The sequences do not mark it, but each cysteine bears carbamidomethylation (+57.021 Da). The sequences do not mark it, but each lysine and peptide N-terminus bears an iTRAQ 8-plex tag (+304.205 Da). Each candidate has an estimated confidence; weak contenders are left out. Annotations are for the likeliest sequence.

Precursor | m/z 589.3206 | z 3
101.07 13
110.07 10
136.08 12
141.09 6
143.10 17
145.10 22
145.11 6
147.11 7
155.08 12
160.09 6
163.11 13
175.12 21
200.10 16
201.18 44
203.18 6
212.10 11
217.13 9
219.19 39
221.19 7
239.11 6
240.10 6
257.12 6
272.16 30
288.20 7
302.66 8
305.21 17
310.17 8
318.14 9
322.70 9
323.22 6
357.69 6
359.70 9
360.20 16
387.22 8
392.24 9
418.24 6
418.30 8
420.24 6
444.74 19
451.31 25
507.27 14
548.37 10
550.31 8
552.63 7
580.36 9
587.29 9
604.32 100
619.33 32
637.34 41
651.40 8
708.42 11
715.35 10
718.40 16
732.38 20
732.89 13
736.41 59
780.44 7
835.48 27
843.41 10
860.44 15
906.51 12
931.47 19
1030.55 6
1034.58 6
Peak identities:
101.07 immonium Q
175.12 y1
200.10 int AQ
257.12 int QQ
302.66 y6++
305.21 intact tag
360.20 y4
392.24 b1
507.27 y5
550.31 b3
587.29 y6-NH3
604.32 y6
619.33 b4-H2O
637.34 b4
708.42 a5
715.35 y7-NH3
718.40 b5-H2O
732.38 y7
736.41 b5
835.48 b6
843.41 y8-NH3
860.44 y8
906.51 b7
931.47 y9
1030.55 y10
1034.58 b8
Shortlist: {"STGSVVAQQPFGGAR": "99%"}
Chemical formula: C69[13C]7H124N23[15N]O24 | Precursor error: -1.5 ppm | Matched intensity: 54% | Order not fixed by the main ion series: T2-G3, G12-A14

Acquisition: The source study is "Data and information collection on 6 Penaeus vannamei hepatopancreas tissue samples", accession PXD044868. The origin of the sample is Penaeus vannamei. Sample conditions: material: hepatopancreas; treatment: white spot syndrome virus infection; time: 12 h post infection. Enzyme: trypsin. Acquired on Q Exactive HF.